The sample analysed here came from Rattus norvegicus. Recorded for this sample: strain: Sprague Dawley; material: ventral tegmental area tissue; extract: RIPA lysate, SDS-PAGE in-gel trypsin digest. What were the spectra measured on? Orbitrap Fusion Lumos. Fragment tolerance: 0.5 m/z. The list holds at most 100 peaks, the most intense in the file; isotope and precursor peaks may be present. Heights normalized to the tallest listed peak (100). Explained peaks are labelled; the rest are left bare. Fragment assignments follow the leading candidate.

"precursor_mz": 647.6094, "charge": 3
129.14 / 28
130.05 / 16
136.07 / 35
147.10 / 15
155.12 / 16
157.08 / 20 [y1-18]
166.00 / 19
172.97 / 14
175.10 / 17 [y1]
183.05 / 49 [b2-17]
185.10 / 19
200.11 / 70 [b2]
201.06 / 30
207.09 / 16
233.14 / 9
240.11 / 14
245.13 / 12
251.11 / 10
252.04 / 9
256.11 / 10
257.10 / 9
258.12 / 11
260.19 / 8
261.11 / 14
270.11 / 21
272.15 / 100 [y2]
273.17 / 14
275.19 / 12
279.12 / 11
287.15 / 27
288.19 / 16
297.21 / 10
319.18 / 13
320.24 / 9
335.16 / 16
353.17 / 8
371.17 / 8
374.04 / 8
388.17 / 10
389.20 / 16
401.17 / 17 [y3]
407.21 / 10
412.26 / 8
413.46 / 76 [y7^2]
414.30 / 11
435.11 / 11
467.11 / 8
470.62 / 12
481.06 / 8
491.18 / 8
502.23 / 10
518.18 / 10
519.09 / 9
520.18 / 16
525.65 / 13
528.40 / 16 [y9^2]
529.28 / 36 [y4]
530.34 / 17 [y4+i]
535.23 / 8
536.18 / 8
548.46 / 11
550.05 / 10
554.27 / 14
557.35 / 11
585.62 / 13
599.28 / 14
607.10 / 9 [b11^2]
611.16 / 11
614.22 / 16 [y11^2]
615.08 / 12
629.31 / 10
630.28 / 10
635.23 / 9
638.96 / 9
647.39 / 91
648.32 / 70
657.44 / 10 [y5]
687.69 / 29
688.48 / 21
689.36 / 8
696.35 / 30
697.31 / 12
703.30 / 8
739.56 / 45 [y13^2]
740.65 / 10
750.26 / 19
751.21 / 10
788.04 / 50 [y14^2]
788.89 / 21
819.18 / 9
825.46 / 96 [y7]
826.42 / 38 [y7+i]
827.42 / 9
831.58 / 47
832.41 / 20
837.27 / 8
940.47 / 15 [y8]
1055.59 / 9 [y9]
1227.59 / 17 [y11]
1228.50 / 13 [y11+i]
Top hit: AQS[Phospho]PCFGDDDPAKKEPR
Confidence in the match: 0.99
PTMs: phosphorylation on S3
Intensity explained: 38%
Bond coverage: 13 of 16
From protein: Secernin-1 (Scrn1, Q6AY84)
Organism: Rattus norvegicus